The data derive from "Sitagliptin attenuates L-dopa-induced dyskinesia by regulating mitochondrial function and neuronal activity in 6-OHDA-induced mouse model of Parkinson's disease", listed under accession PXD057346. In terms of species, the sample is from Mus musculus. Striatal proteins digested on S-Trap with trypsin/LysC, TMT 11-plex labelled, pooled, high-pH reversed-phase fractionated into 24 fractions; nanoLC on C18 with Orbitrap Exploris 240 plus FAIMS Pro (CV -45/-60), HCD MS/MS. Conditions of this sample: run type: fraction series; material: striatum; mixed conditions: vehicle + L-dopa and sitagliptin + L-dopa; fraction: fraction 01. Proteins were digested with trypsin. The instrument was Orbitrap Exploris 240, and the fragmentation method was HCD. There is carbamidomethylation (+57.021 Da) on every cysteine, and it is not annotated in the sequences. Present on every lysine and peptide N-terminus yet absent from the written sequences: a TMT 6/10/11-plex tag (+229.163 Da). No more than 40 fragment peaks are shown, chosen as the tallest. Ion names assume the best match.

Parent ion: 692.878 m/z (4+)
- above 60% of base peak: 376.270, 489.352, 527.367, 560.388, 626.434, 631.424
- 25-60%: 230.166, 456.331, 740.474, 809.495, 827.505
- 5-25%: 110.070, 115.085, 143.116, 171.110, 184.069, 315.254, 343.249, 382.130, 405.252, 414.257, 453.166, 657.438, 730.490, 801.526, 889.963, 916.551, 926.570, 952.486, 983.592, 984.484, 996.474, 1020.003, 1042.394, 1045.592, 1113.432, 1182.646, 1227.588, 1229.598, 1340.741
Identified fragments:
ion	m/z
imm(H)	110.070
internal AV-CO	143.116
internal AV	171.110
intact tag	230.166
a1	315.254
b1	343.249
y1	376.270
internal HED	382.130
internal HEDA	453.166
b2	456.331
y2	489.352
b3	527.367
y3	560.388
b4	626.434
y4	631.424
y5	730.490
b5	740.474
y6	801.526
b6-H2O	809.495
b6	827.505
y7	916.551
b7	926.570
b8	983.592
b16++	984.484
b17++	1020.003
y8	1045.592
y9	1182.646
b11	1340.741
Proposed peptide: ILAVNSVGLEDVM(ox)HEDAVAALK (prob. 99%)
Modifications: oxidation on M13
Molecular formula: C116[13C]8H208N28[15N]2O38S
Calculated monoisotopic mass: 2767.5196 Da
Backbone bonds with an ion: 18 of 21
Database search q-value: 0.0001
Observed mass: 2767.483 Da
Order not shown by the fragments: L9-D11, V12-M13